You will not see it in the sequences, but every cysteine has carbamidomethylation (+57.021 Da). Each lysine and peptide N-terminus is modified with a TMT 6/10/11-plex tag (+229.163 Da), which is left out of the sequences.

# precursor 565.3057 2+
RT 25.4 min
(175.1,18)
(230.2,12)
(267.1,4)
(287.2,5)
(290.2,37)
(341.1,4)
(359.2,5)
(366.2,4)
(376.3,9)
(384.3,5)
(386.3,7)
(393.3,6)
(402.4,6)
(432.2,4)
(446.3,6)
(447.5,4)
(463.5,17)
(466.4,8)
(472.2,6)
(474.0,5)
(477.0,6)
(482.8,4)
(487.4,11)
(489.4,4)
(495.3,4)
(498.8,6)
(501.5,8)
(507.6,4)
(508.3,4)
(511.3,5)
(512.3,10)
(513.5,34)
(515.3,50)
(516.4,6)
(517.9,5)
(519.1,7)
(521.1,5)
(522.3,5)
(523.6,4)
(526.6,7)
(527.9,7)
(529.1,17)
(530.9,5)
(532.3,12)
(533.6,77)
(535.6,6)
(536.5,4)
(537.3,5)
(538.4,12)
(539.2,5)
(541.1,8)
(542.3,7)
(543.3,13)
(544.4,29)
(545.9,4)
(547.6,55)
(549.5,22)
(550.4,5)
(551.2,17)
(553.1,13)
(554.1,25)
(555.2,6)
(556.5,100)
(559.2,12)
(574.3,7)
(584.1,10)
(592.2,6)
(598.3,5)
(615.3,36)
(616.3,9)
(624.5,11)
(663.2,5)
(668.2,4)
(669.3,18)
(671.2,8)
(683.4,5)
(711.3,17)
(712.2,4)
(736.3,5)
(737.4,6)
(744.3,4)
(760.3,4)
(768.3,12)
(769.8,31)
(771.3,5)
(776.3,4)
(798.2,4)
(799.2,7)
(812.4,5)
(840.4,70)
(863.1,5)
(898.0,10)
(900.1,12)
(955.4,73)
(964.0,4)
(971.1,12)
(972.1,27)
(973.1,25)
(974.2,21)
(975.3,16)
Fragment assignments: 175.1 y1; 290.2 y2; 615.3 y5; 744.3 y6; 287.2 b1; 386.3 b2; 515.3 b3; 711.3 b5; 840.4 b6; 955.4 b7; 598.3 y5-NH3; 487.4 a3; 683.4 a5; 556.5 precursor-H2O(2+); 516.4 b3 M+1; 616.3 y5 M+1; 712.2 b5 M+1
Peptide candidates: {"GVEPVEDR": "99%"}
Mods: only the fixed ones
Formula: C45[13C]4H81N12[15N]O17
Calculated mass: 1128.5978 Da
Mass error: -0.8 ppm
Explained intensity: 34%
Bonds covered: 6 of 7
Protein: FRAS1-related extracellular matrix protein 2 (FREM2, Q5SZK8)
Residues: 1155-1162
Neutral mass: 1128.597 Da

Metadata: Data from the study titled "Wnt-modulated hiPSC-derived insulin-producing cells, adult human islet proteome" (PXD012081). The sample was sourced from Homo sapiens. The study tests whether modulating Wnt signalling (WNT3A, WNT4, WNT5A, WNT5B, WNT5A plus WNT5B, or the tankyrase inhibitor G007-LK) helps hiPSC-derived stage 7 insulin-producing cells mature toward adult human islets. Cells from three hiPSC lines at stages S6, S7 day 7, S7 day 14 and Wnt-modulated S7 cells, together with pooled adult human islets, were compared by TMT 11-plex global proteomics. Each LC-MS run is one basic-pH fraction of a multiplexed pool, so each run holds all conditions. Sample conditions: run type: fraction series; material: hiPSC-derived pancreatic endocrine cells and adult pancreatic islets (mixed in TMT pool); extract: basic pH reversed-phase peptide fraction. Protein digestion was performed with trypsin. Setup: Orbitrap Fusion, CID. Low-resolution MS/MS; allow 0.5 m/z on fragment masses.